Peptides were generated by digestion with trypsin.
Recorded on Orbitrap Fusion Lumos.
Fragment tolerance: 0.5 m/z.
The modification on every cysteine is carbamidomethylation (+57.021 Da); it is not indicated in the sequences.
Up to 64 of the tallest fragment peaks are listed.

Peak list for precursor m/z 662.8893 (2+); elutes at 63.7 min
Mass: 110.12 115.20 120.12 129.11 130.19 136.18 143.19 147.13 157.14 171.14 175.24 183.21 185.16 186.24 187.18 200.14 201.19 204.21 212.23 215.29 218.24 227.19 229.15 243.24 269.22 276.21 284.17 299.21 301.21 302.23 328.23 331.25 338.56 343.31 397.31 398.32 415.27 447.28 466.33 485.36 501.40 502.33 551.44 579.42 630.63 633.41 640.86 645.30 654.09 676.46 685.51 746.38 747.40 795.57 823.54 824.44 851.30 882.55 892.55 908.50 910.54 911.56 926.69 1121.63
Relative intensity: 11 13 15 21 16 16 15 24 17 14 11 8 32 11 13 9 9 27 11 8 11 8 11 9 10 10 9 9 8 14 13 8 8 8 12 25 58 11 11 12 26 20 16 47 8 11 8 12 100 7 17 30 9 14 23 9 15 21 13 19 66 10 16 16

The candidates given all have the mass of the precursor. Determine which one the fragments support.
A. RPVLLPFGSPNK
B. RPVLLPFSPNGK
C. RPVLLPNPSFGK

B fits best. Matched ions (b and y): 8 for A, 12 for B and 8 for C.

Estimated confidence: firm, 99%
Marked peaks: {"imm F": 120.12, "a1 or y1-H2O": 129.11, "y1": 147.13, "y2": 204.21, "y3-NH3": 301.21, "y4-H2O": 397.31, "y4": 415.27, "b4": 466.33, "y5": 502.33, "a5": 551.44, "b5": 579.42, "parent-H2O^2": 654.09, "b6": 676.46, "y7": 746.38, "y7 M+1": 747.40, "a7": 795.57, "b7": 823.54, "b7 M+1": 824.44, "a8": 882.55, "b8-H2O": 892.55, "b8": 910.54, "b8 M+1": 911.56, "b10": 1121.63}